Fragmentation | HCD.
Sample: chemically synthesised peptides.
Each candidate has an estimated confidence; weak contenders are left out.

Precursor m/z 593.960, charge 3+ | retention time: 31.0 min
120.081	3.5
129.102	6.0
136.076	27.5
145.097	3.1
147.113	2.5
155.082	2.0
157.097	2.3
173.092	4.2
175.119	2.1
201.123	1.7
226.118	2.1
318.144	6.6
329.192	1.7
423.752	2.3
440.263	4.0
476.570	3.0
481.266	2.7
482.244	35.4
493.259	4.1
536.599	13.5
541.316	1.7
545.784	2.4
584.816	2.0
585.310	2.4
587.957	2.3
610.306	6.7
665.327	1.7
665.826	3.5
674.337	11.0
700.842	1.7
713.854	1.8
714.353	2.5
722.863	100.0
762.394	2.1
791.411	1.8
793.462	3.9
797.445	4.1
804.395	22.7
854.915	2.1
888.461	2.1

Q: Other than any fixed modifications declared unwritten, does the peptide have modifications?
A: No, none to report.

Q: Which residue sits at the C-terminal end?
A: Arginine, R.

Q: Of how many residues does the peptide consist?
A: Its length is 15 residues.

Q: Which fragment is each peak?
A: 120.081 imm. F, 136.076 imm. Y, 145.097 a2, 155.082 b2-H2O, 173.092 b2, 175.119 y1, 226.118 int(PQ), 318.144 b3-H2O, 329.192 y3, 423.752 y7^2, 481.266 y8^2, 482.244 y12^3, 536.599 y13^3, 545.784 y9^2, 587.957 p-H2O^3, 610.306 y10^2, 665.327 y11-H2O^2, 665.826 y11-NH3^2, 674.337 y11^2, 713.854 y12-H2O^2, 714.353 y12-NH3^2, 722.863 y12^2, 804.395 y13^2, 854.915 y14^2

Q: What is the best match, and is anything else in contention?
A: {"ATYPQEEDRFLTPGR": "very strong, 99%"}